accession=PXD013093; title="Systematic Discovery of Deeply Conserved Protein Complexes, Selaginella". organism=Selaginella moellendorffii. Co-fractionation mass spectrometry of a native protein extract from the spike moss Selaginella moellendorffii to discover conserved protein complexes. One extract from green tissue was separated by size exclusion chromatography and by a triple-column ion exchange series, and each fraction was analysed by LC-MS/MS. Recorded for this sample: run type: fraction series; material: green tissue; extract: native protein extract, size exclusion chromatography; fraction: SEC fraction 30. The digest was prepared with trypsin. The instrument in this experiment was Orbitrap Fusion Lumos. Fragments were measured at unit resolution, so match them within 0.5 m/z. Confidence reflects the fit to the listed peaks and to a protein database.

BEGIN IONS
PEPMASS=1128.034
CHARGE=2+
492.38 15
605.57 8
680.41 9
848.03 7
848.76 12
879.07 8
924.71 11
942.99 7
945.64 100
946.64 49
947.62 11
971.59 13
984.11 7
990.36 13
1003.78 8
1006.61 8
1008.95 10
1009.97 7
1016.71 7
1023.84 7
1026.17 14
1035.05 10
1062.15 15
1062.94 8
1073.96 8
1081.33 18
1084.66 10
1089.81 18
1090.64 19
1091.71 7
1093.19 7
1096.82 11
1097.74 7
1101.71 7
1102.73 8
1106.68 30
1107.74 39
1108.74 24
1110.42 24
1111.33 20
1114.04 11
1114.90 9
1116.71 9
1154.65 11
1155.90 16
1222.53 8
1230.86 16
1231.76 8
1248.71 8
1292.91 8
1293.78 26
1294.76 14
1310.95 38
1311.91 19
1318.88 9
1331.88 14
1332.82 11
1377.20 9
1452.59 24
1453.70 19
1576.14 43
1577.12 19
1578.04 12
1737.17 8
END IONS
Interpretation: LYNEC[Carbamidomethyl]PFTVWPGWISNSGK
Estimated confidence: very likely, 90%
Close rivals: none
Mods: carbamidomethylation on C5
Molecular formula: C105H147N25O29S
Calculated monoisotopic mass: 2254.0517 Da
Explained intensity: 52%
Backbone bonds with an ion: 8 of 18
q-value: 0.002
From protein: Pathogenesis-related protein 5 (SELMODRAFT_271835, D8SS08)
Stretches of unproven order: L1-Y2, N3-C5, P6-F7, V9-W10, G12-W13, S15-K19
Annotated peaks:
945.64 y_9+
946.64 y_9+ 13C
1576.14 y_14+
1107.74 b_9-NH3+
1310.95 b_10+
1106.68 b_9-H2O+
1293.78 b_10-NH3+
1108.74 b_9-NH3+ 13C
1311.91 b_10+ 13C
1577.12 y_14+ 13C
1230.86 y_11+
492.38 y_5+
1331.88 y_12+
1294.76 b_10-NH3+ 13C
990.36 y_17++
848.76 y_8+
1332.82 y_12+ 13C
924.71 b_7+
680.41 b_5+
605.57 y_6+
1231.76 y_11+ 13C